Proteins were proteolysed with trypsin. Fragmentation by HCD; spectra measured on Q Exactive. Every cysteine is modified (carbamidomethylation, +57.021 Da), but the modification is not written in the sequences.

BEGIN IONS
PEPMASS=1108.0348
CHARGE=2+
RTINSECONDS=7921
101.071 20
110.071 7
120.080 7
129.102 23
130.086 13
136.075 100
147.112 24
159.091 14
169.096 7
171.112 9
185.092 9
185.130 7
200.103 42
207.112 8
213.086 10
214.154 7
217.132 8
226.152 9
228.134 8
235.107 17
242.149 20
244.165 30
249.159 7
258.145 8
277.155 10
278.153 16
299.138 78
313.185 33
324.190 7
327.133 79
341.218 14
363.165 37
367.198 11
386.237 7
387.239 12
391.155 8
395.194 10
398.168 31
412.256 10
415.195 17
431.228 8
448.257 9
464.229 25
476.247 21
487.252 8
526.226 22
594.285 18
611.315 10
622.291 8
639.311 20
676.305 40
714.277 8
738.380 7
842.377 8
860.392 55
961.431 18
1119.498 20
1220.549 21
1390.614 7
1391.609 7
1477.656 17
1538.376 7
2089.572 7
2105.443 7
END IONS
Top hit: YYAQLVSGLTGTTPSPDWMK (0.99)
Theoretical neutral mass: 2214.0667 Da | Precursor mass error: -5.3 ppm | Share of listed intensity explained: 77% | Measured neutral mass: 2214.055 Da | Stretches of unproven order: S7-L9, G11-T12, P14-S15, P16-D17
Peak identities: 136.075 = immonium Y, 327.133 = b2+, 299.138 = a2+, 860.392 = y7+, 200.103 = int(AQ), 676.305 = y5+, 363.165 = int(YAQ), 313.185 = int(AQL), 398.168 = b3+, 464.229 = y3+, 147.112 = y1+, 129.102 = y1-H2O+, 526.226 = b4+, 476.247 = int(YAQL), 1220.549 = y11+, 1119.498 = y10+, 639.311 = b5+, 101.071 = immonium Q, 242.149 = int(QL), 961.431 = y8+, 235.107 = int(YA), 278.153 = y2+, 341.218 = int(QLV), 159.091 = immonium W, 130.086 = y1-NH3+, 213.086 = int(PD), 412.256 = int(AQLV), 611.315 = a5+, 185.092 = int(PS), 171.112 = int(GL), 207.112 = int(YA-CO), 842.377 = y7-H2O+, 622.291 = b5-NH3+, 258.145 = int(SGL), 738.380 = b6+, 214.154 = int(QL-CO)